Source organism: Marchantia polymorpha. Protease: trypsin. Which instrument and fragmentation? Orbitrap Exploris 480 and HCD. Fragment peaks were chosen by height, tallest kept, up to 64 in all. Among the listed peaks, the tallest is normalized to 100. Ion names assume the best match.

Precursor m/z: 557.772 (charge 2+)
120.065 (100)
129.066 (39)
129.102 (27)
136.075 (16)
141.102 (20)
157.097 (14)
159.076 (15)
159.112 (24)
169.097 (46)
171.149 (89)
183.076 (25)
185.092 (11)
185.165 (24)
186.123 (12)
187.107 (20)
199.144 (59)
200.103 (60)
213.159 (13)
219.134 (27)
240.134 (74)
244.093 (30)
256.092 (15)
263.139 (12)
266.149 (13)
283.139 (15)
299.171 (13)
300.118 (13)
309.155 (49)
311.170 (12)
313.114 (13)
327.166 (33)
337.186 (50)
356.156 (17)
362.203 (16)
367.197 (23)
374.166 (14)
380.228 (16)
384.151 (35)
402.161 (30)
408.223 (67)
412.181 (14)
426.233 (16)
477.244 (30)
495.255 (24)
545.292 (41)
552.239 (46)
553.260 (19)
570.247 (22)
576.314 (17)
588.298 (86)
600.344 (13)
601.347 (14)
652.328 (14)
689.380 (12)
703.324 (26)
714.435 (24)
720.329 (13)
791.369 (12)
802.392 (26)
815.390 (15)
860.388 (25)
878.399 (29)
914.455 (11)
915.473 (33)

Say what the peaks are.
120.065 is y1, 129.066 is b2, 219.134 is y2, 240.134 is int(APA), 244.093 is b3, 266.149 is int(PAP), 311.170 is int(APAA), 327.166 is int(GTPA), 337.186 is int(PAPA), 367.197 is int(TPAP), 374.166 is a5, 384.151 is b5-H2O, 402.161 is b5, 408.223 is int(PAPAA), 426.233 is int(PAASV), 495.255 is int(PAPAAS), 545.292 is y6, 552.239 is b7-H2O, 570.247 is b7, 720.329 is b9-H2O, 791.369 is b10-H2O, 878.399 is b11-H2O

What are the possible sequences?
GADGTPAPAASVT
Match confidence: very strong